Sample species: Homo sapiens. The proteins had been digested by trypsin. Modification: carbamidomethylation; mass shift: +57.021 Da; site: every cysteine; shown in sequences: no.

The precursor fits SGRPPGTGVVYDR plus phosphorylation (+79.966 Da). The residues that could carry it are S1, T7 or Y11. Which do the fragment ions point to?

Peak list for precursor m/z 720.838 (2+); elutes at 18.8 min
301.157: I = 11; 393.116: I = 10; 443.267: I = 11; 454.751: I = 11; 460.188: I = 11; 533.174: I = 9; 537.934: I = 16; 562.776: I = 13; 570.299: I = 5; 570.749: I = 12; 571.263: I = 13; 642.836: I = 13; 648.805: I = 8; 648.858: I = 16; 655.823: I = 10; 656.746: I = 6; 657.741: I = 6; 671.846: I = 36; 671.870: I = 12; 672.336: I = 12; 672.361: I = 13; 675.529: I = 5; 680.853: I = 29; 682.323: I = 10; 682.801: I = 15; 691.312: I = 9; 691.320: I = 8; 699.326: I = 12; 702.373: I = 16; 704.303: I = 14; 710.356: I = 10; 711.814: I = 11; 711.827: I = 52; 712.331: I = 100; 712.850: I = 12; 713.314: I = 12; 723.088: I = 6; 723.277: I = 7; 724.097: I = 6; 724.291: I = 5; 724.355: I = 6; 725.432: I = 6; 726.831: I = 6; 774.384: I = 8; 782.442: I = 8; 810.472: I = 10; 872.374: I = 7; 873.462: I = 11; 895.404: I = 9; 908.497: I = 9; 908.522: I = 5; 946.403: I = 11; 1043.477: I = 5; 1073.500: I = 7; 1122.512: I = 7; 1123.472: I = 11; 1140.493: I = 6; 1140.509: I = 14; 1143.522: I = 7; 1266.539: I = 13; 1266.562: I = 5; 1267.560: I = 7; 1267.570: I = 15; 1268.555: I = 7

Ion evidence (b10^2 at 454.751, y3 at 533.174 and b8 at 710.356) fits Y11, not T7. Ion(s) b3 at 301.157, y10^2 at 570.749 and y10 at 1140.509: match for Y11, no match for S1. Modification site Y11, peptide SGRPPGTGVVY[Phospho]DR.

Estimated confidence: 99%
Fragment ions: b3 (301.157), b10^2 (454.751), y3 (533.174), y10^2 (570.749), y11^2 (648.805), precursor-H3PO4^2 (671.846), b8 (710.356), precursor-H2O^2 (711.827), precursor-NH3^2 (712.331), b10 (908.497), y8 (946.403), y10-H2O (1122.512), y10-NH3 (1123.472), y10 (1140.509), b12 (1266.562), b12 M+1 (1267.560), b12 M+2 (1268.555)